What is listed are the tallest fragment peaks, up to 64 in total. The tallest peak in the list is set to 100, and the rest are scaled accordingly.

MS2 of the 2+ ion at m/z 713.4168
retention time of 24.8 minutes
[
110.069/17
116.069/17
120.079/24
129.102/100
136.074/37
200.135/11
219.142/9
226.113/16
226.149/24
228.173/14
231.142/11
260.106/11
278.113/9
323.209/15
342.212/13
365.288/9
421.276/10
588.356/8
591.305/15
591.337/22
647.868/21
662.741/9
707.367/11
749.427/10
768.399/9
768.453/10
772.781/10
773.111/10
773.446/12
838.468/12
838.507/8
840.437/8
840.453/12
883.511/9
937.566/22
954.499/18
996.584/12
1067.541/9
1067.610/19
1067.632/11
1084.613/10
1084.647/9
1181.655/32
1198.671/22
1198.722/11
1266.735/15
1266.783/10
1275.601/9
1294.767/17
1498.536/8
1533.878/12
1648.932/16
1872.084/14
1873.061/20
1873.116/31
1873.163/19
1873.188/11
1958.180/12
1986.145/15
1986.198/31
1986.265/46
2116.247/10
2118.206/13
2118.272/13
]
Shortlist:
* VKNFVASHIANIL (99%)
Modified residues: none
Chemical formula: C66H108N18O17
Error: +3.5 ppm
Intensity explained: 30%
Cleavages seen: 9 of 12
Precursor neutral mass: 1424.819 Da
Order taken from the database: V1-K2, A6-H8
Peak assignments: imm. H = 110.069, imm. F = 120.079, b2 = 228.173, b3 = 342.212, b5 = 588.356, y11-NH3^2 = 591.305, b11^2 = 591.337, b12^2 = 647.868, y7-H2O = 749.427, y8 = 838.468, b8 = 883.511, y9 = 937.566, b9 = 996.584, b10 = 1067.610, y10 = 1084.613, b11 = 1181.655, y11 = 1198.671, a12 = 1266.735, b12 = 1294.767

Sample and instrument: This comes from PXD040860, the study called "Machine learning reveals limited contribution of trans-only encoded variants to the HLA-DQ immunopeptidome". Sampled organism(s): Homo sapiens. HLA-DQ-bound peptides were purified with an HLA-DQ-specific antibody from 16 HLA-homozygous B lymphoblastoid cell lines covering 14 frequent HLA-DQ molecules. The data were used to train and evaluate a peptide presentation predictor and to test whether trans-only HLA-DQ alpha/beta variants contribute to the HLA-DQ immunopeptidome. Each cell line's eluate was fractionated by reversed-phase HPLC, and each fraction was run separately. Experimental condition: run type: fraction series; strain: IHW09075; material: HLA-homozygous B lymphoblastoid cells; medium: RPMI with 15% fetal bovine serum and sodium pyruvate; extract: HLA-DQ-bound peptides (SPVL3 antibody affinity eluate); fraction: RP-HPLC fraction 24. No protease step here; the peptides were measured undigested. The instrument in this experiment was TripleTOF 5600.